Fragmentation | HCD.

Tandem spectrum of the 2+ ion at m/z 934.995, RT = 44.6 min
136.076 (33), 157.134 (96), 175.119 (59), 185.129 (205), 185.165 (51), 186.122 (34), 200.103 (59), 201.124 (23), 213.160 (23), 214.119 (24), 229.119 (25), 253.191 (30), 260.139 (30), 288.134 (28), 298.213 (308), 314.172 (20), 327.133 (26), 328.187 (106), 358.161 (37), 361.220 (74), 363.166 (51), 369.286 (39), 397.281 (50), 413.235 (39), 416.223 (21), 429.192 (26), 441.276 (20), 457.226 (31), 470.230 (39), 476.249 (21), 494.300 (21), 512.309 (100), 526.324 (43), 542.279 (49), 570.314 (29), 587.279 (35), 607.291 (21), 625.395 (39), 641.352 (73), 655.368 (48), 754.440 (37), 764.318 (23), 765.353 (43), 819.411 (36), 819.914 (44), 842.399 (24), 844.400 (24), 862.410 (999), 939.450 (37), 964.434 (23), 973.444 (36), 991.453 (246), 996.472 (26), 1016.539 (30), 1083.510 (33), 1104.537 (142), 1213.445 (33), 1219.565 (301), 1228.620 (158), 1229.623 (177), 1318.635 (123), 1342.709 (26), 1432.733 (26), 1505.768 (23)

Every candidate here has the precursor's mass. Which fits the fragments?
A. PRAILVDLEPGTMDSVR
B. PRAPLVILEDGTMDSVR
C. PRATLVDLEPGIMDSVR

It's A: PRAILVDLEPGTMDSVR.

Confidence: 0.99
What each peak is:
- 157.134: internal AI-CO
- 175.119: y1
- 185.129: internal AI
- 185.165: internal LV-CO
- 201.124: internal DL-CO
- 213.160: internal LV
- 229.119: internal DL
- 298.213: internal AIL
- 328.187: internal LVD
- 358.161: internal DLE
- 361.220: y3
- 397.281: internal AILV
- 476.249: y4
- 607.291: y5
- 765.353: y7
- 844.400: y8-H2O
- 862.410: y8
- 973.444: y9-H2O
- 991.453: y9
- 1104.537: y10
- 1219.565: y11
- 1318.635: y12